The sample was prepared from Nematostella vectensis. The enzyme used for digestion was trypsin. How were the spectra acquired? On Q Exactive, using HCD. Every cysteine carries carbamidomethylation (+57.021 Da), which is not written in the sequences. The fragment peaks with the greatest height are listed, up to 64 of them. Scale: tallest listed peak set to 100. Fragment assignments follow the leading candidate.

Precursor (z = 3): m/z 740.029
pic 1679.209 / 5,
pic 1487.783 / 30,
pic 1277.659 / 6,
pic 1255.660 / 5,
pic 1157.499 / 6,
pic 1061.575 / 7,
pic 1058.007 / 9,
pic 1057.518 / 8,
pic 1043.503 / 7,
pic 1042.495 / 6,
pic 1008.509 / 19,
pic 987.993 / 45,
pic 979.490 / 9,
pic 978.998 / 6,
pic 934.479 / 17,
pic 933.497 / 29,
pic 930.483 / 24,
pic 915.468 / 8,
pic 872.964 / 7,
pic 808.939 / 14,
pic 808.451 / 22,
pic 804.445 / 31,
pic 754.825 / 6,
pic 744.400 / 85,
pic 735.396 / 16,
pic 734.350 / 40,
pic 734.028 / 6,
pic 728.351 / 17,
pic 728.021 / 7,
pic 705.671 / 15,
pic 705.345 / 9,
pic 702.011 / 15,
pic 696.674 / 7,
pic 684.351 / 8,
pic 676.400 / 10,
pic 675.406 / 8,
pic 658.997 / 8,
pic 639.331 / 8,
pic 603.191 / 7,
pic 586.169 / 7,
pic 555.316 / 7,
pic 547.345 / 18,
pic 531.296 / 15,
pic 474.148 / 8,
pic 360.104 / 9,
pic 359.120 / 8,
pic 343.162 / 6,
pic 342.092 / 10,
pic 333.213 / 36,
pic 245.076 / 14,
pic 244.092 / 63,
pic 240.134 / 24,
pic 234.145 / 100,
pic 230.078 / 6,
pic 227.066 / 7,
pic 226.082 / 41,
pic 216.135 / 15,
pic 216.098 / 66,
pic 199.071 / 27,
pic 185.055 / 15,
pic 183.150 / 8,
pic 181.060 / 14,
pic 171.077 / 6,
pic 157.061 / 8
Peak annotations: 216.098 (a2+), 216.135 (y2-H2O+), 226.082 (b2-H2O+), 227.066 (b2-NH3+), 234.145 (y2+), 244.092 (b2+), 245.076 (ED internal), 333.213 (y3+), 342.092 (b3-NH3+), 359.120 (b3+), 360.104 (EDD internal), 474.148 (b4+), 531.296 (y9++), 547.345 (y5+), 555.316 (PLTDK internal), 586.169 (b5-NH3+), 603.191 (b5+), 639.331 (y11++), 658.997 (y17+++), 675.406 (y6+), 702.011 (y18+++), 734.028 (prec-H2O+++), 734.350 (prec-NH3+++), 735.396 (y13-H2O++), 744.400 (y13++), 804.445 (y7+), 808.451 (y14++), 872.964 (y15++), 915.468 (y8-H2O+), 930.483 (y16++), 933.497 (y8+), 978.998 (y17-H2O++), 979.490 (y17-NH3++), 987.993 (y17++), 1043.503 (y18-H2O++), 1061.575 (y9+), 1157.499 (b10+), 1277.659 (y11+), 1487.783 (y13+)
Top hit: NEDDEKPLTDKEEQTLVSK [secure, 99%]
Formula: C92H152N24O39
Monoisotopic mass: 2217.0649 Da
Matched intensity: 75%
Protein: Phosphoribosylformylglycinamidine synthase (NEMVEDRAFT_v1g79992, A7RFF5)
Location: 143-161
Measured neutral mass: 2217.065 Da
Stretches of unproven order: P7-L8, T9-D10, T15-L16, S18-K19